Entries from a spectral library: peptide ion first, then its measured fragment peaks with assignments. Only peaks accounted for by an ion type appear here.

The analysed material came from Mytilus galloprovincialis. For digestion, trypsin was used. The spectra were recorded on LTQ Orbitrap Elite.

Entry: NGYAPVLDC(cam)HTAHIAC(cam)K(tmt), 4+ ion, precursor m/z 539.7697
1029.570 -> I=0.16 [y7]
928.524 -> I=0.25 [y6]
857.488 -> I=0.28 [y5]
720.426 -> I=0.46 [y4]
607.343 -> I=0.99 [y3]
536.307 -> I=0.36 [y2]
425.238 -> I=0.05 [internal-PVLD]
376.276 -> I=0.28 [y1]
335.135 -> I=0.16 [b3]
318.109 -> I=0.08 [b3-NH3]
310.214 -> I=0.05 [internal-PVL]
310.151 -> I=0.08 [internal-HTA]
298.096 -> I=0.08 [internal-C(cam)H]
230.170 -> I=0.54 [tag ion]
221.092 -> I=0.06 [internal-GY]
197.128 -> I=0.15 [internal-PV]
193.097 -> I=0.11 [internal-GY-CO]
172.071 -> I=0.20 [b2]
169.133 -> I=0.55 [internal-PV-CO]
169.097 -> I=0.13 [internal-AP]
144.077 -> I=0.20 [a2]
141.102 -> I=0.13 [internal-AP-CO]
136.076 -> I=1.00 [Y immonium]
133.043 -> I=0.06 [C(cam) immonium]
110.071 -> I=0.57 [H immonium]
Confidence in the match: very strong

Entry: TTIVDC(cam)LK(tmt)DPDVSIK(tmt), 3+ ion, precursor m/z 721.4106
1275.684 -> I=0.15 [b9]
1002.566 -> I=0.25 [y7]
887.538 -> I=1.00 [y6]
790.483 -> I=0.33 [y5]
746.406 -> I=0.43 [internal-DC(cam)LK(tmt)]
685.369 -> I=0.10 [internal-K(tmt)DPD]
675.460 -> I=0.41 [y4]
586.375 -> I=0.11 [internal-LK(tmt)D]
576.391 -> I=0.81 [y3]
489.360 -> I=0.24 [y2]
376.275 -> I=0.72 [y1]
316.186 -> I=0.11 [b3]
298.176 -> I=0.48 [b3-H2O]
230.170 -> I=0.75 [tag ion]
203.102 -> I=0.39 [b2]
185.092 -> I=0.54 [b2-H2O]
175.108 -> I=0.30 [a2]
Confidence in the match: very strong